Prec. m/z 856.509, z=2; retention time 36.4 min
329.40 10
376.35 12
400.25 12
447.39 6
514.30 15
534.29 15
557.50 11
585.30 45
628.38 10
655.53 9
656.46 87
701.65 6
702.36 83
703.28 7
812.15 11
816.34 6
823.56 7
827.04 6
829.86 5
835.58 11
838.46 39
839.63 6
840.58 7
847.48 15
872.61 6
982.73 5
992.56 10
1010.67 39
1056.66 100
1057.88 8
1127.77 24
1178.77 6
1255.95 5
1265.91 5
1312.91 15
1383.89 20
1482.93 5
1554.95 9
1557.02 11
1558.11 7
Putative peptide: [TMT6plex]-VAGGAAPSK[Acetyl]PASAK[TMT6plex] [0.99]
Elemental formula: C70[13C]8H132N18[15N]2O22 | Theoretical neutral mass: 1711.0034 Da | Intensity explained: 81% | Bonds covered: 11 of 13 | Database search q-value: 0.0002 | Protein: Nucleolar and coiled-body phosphoprotein 1 (NOLC1, Q14978) | Position in protein: 497-510 | Protein's organism: Homo sapiens | Neutral mass: 1711.003 Da
Fragment assignments:
329.40 10 b1
376.35 12 y1
400.25 12 b2
447.39 6 y2
514.30 15 b4
534.29 15 y3
557.50 11 a5
585.30 45 b5
628.38 10 a6 or y11(2+)
655.53 9 none
656.46 87 b6
701.65 6 none
702.36 83 y5
703.28 7 y5 iso1
812.15 11 none
816.34 6 none
823.56 7 b8-NH3
827.04 6 none
829.86 5 none
835.58 11 none
838.46 39 none
839.63 6 none
840.58 7 b8
847.48 15 precursor-H2O(2+)
872.61 6 y6
982.73 5 a9
992.56 10 b9-H2O
1010.67 39 b9
1056.66 100 y8
1057.88 8 none
1127.77 24 y9
1178.77 6 b11
1255.95 5 y11
1265.91 5 b12
1312.91 15 y12
1383.89 20 y13
1482.93 5 none
1554.95 9 none
1557.02 11 none
1558.11 7 none

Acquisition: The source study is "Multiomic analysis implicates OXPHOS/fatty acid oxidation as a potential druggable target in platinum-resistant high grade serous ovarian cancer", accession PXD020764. Sample species: Homo sapiens. Conditions of this sample: material: cells; health: high grade serous ovarian cancer; extract: acetyl-lysine peptide enrichment (acetylome); multiplexed conditions: cell line pairs (platinum-sensitive and resistant), carboplatin 8 h, 24 h or vehicle, plus bridge channel. The enzyme used for digestion was trypsin. Acquisition: CID on Orbitrap Fusion. Fragment m/z values are accurate only to about 0.5.